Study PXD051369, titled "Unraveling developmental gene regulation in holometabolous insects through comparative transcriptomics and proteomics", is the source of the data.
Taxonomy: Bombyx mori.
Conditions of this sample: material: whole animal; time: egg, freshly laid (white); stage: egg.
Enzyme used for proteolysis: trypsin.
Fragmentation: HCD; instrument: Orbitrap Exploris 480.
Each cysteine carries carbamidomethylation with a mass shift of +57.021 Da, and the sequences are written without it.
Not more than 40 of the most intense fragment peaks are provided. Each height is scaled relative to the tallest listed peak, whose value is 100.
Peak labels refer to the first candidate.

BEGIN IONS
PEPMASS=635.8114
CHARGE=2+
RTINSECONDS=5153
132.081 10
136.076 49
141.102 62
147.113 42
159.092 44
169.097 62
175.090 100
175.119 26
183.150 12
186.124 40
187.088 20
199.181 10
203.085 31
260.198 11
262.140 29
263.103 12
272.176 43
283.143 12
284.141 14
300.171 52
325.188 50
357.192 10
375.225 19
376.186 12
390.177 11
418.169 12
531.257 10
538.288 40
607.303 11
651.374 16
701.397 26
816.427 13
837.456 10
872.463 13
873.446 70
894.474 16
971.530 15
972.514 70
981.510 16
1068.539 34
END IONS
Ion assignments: 136.076 = imm. Y, 147.113 = y1, 159.092 = imm. W, 175.090 = a2, 203.085 = b2, 262.140 = y2, 357.192 = int(GWI), 375.225 = y3, 538.288 = y4, 651.374 = y5, 837.456 = y6, 894.474 = y7, 981.510 = y8, 1068.539 = y9
Peptide candidates:
* AMSSGWIYIDK (almost certain)
Mods: none
Chemical formula: C58H87N13O17S
Precursor mass error: +1.5 ppm
Intensity explained: 39%
Organism: Bombyx mori
Measured neutral mass: 1269.608 Da
Order not fixed by the main ion series: A1-M2